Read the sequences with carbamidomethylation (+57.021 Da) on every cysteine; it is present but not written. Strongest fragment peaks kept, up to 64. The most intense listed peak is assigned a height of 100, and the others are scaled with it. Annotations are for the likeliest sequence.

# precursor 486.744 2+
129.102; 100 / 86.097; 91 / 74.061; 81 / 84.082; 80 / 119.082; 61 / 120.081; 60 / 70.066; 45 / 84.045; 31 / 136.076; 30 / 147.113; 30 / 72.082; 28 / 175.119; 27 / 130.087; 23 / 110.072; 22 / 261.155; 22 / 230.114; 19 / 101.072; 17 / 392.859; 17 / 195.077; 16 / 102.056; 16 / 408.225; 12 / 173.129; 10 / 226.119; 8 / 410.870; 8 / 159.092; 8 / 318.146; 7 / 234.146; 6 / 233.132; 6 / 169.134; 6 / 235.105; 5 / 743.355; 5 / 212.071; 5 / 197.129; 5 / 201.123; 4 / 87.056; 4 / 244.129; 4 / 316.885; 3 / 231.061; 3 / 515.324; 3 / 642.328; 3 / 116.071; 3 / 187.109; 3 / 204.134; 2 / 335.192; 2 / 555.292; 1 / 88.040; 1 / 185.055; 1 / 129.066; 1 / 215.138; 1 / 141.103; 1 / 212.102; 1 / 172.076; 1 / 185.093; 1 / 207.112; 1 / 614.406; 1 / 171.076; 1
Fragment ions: 147.113 (y1), 261.155 (y2), 408.225 (y3), 555.292 (y4), 642.328 (y5), 230.114 (b2), 129.102 (y1-H2O), 130.087 (y1-NH3), 244.129 (y2-NH3), 212.102 (b2-H2O), 74.061 (a1), 84.045 (Imm-Q-NH3), 84.082 (Imm-K-NH3), 87.056 (Imm-N), 101.072 (Imm-Q), 120.081 (Imm-F)
Best candidate: TQTSFFNK
Posterior probability: 0.99
PTMs: none
Theoretical neutral mass: 971.4712 Da
Matched intensity: 51%
Cleavages seen: 6 of 7
Order not fixed by the main ion series: T1-Q2

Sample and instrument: The material is from Arabidopsis thaliana. Sample details: strain: Col-0; material: roots; treatment: naphthyl acetic acid; dose: 5 µM; time: 3 days after treatment (17 days growth); medium: 0.3x Murashige and Skoog, 1% sucrose, liquid; extract: anti-GFP co-immunoprecipitation of crosslinked microsomes. Protein cleavage by trypsin. Run on Q Exactive.